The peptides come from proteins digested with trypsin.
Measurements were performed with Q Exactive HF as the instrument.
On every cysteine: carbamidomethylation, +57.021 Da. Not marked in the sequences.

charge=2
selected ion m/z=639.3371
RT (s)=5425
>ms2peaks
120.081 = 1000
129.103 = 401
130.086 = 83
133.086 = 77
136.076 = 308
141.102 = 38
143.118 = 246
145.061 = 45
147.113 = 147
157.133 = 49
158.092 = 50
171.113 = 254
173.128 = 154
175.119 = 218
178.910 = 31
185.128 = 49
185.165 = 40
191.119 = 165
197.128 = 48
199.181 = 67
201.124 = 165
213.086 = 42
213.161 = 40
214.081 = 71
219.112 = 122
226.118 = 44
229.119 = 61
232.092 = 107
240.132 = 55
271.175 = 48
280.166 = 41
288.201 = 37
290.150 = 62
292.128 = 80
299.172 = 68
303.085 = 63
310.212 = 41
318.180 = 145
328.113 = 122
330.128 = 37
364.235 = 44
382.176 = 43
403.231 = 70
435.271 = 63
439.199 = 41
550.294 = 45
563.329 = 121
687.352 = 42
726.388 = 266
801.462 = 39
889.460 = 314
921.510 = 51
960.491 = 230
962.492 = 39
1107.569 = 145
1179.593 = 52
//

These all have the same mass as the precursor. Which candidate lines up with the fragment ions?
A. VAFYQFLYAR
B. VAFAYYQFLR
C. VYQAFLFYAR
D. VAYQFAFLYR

B
Matching the b and y ions to the spectrum gives 5 for A, 10 for B, 1 for C and 3 for D.

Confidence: 99%
Explained peaks: Imm-F at 120.08, Imm-Y at 136.08, a2 at 143.12, y1-NH3 at 158.09, b2 at 171.11, y1 at 175.12, int(AF-CO) at 191.12, int(AF) at 219.11, y2-NH3 at 271.18, y2 at 288.20, int(AFA) at 290.15, int(YQ) at 292.13, b3 at 318.18, int(FAY) at 382.18, y3 at 435.27, int(YQF) at 439.20, y4 at 563.33, y5 at 726.39, y6 at 889.46, y7 at 960.49, y8 at 1107.57